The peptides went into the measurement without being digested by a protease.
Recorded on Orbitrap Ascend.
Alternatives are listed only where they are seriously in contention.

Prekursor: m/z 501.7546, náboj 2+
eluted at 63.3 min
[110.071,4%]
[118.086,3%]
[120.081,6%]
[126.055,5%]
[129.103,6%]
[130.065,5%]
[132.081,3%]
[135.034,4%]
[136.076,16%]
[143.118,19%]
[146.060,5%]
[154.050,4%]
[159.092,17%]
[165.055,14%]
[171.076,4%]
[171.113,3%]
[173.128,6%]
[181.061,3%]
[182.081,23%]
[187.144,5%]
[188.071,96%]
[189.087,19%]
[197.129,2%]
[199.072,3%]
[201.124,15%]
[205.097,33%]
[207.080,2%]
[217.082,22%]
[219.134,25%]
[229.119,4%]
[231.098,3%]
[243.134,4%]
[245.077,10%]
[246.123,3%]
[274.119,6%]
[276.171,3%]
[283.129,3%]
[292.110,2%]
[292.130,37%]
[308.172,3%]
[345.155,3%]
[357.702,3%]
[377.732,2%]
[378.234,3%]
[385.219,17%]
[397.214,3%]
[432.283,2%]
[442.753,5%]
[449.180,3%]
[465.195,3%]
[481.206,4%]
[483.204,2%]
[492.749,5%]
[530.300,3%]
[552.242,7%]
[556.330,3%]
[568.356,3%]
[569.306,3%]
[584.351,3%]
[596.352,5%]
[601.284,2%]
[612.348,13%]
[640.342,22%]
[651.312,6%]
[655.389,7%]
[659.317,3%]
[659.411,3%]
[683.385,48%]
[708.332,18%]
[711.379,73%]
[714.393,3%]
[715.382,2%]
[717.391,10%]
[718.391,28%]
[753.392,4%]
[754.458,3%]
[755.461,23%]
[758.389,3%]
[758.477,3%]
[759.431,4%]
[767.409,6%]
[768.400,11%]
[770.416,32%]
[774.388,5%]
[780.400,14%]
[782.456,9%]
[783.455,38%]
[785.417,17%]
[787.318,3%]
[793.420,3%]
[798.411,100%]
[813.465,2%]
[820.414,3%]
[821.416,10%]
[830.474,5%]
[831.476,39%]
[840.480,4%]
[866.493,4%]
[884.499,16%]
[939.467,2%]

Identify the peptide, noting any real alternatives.
1. DIRPSAASW - 0.99

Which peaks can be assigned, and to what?
159.092 is imm(W), 201.124 is a2, 205.097 is y1, 229.119 is b2, 274.119 is y2-H2O, 292.130 is y2, 345.155 is y3-H2O, 385.219 is b3, 492.749 is precursor-H2O^2, 569.306 is b5, 612.348 is a6, 640.342 is b6, 711.379 is b7, 770.416 is a8, 774.388 is y7, 780.400 is b8-H2O, 798.411 is b8
Probably co-isolated: GLIDRQVTV, 2+, precursor 500.79. Ions: 118.086 is y1, 171.113 is b2, 219.134 is y2, 683.385 is b6, 717.391 is y6, 782.456 is b7, 830.474 is y7